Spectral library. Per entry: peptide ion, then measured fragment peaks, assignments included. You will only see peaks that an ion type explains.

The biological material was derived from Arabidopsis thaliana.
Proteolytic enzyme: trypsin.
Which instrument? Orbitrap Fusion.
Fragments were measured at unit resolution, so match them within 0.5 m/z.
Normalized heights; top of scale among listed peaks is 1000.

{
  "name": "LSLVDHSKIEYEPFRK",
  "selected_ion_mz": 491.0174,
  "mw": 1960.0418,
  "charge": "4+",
  "mz_values": [547.31,173.13,201.08,588.14,824.36,274.12,676.44,450.38,548.44,530.32,839.34,1081.54,717.37,968.50,774.91,605.56,677.28,862.37,969.52,183.05,333.05],
  "intensity_values": [1000,721,374,304,289,219,208,191,188,187,179,169,167,142,133,122,89,80,74,69,68],
  "annotation": ["y4","a2","b2","y14(3+)","y13(2+)","y4(2+)","y5","y3","y4 isotope","y4-NH3","y6","y8","y11(2+)","y7","y12(2+)","y9(2+)","y5 isotope","b8-H2O","y7 isotope","b2-H2O","b6(2+)"]
}
Estimated probability: 0.99